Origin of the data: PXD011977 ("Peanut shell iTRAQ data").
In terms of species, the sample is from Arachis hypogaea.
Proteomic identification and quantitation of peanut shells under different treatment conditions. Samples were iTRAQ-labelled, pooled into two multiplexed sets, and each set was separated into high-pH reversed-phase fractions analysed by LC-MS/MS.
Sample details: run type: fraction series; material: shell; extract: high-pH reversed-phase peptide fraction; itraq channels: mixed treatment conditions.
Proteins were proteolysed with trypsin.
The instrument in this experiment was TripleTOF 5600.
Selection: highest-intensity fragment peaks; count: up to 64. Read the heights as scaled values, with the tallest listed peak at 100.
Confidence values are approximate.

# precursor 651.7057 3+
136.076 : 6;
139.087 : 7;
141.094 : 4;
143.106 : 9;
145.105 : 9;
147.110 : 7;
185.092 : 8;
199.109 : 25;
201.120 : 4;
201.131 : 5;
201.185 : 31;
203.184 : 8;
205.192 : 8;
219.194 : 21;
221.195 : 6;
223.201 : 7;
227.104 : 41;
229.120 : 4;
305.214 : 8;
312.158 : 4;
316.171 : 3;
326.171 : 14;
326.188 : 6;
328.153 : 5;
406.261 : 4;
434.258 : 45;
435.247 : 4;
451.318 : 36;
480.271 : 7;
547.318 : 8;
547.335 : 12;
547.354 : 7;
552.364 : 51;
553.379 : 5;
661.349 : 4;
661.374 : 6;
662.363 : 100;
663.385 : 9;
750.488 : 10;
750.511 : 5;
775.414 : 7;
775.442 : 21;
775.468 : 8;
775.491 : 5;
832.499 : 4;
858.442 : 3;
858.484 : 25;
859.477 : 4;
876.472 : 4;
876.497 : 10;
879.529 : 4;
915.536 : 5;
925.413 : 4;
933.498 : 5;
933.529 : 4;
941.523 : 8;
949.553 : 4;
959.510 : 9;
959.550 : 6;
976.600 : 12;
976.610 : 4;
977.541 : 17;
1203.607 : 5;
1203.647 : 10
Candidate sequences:
- [iTRAQ8plex]-ELDLTTPEVVTK[iTRAQ8plex], high, 99%
PTMs: an iTRAQ 8-plex tag on the N-terminus and an iTRAQ 8-plex tag on K12 | Chemical formula: C73[13C]14H149N19[15N]2O28 | Precursor mass error: -17.3 ppm | Intensity explained: 57% | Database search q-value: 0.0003 | Species: Arachis hypogaea
What each peak is: b_3+ = 662.363; y_2+ = 552.364; b_1+ = 434.258; internal-PE = 227.104; y_1+ = 451.318; b_5-H2O+ = 858.484; b_4+ = 775.442; b_6+ = 977.541; internal-PEV = 326.171; y_6+ = 976.600; b_2+ = 547.335; b_5+ = 876.497; b_8+ = 1203.647; tag ion = 305.214; b_6-H2O+ = 959.550; y_4+ = 750.511; internal-LD = 229.120; y_5+ = 879.529; a_6+ = 949.553; a_1+ = 406.261